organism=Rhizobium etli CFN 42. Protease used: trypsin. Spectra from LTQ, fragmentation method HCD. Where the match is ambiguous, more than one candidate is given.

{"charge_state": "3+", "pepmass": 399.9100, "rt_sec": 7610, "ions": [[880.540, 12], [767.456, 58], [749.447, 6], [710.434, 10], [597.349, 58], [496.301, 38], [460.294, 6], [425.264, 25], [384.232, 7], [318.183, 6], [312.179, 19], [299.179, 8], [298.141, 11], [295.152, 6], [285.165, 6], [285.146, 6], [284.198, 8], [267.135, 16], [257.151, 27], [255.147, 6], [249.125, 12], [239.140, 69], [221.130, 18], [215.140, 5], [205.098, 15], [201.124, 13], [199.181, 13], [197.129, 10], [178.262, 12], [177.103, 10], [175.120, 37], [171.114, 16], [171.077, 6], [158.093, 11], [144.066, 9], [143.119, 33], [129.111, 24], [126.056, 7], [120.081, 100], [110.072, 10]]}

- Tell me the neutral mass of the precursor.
  In daltons, 1196.708, from (m/z − 1.00728) × 3.

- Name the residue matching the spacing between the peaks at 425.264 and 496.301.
  That is a gap of 71.037, so it matches alanine (A) (residue mass 71.037).

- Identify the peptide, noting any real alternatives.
  FGLLGLTAIHR (confidence 0.99)

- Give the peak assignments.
  Imm-F 120.08 | y5 597.35 | y7 767.46 | y4 496.30 | y1 175.12 | internal-GL-CO 143.12 | y3 425.26 | y2 312.18 | internal-GL 171.11 | b2 205.10 | y8 880.54 | y1-NH3 158.09 | internal-LT-H2O 197.13 | y6 710.43 | Imm-H 110.07 | a2 177.10 | y5^2+ 299.18 | internal-GLL 284.20 | y7^2+ 384.23 | y2-NH3 295.15 | b3 318.18 | y7-H2O 749.45 | internal-LT 215.14

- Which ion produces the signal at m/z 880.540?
  The identity of the m/z 880.540 peak is y8: the last 8 residues (LGLTAIHR), charge 1+.